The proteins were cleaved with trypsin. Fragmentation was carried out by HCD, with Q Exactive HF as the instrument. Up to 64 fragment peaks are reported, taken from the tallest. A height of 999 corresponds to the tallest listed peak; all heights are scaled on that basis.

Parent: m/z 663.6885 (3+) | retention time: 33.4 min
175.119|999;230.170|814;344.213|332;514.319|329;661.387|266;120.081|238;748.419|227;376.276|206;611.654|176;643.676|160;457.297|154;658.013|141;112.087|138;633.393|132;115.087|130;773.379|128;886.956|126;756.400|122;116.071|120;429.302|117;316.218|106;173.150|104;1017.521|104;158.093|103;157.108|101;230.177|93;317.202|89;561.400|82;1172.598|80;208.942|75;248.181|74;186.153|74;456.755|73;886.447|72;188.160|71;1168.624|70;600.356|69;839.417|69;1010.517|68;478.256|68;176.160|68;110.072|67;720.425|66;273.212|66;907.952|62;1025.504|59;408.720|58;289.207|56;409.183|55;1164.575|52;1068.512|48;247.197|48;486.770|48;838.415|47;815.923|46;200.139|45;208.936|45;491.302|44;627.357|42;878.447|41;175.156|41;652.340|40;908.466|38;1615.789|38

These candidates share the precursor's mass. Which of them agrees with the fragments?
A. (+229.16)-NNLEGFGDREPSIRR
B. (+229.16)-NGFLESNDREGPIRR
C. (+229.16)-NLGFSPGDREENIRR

C, peptide (+229.16)-NLGFSPGDREENIRR.

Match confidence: 99%
Peak assignments:
175.119 y1
408.720 y6++
486.770 y7++
344.213 b1
457.297 b2
514.319 b3
661.387 b4
748.419 b5
1017.521 b8
773.379 b12++
157.108 y1-H2O
158.093 y1-NH3
478.256 y7-NH3++
316.218 a1
429.302 a2
633.393 a4
720.425 a5
658.013 precursor-NH3+++
112.087 imm(R-NH3)
120.081 imm(F)
230.170 tag ion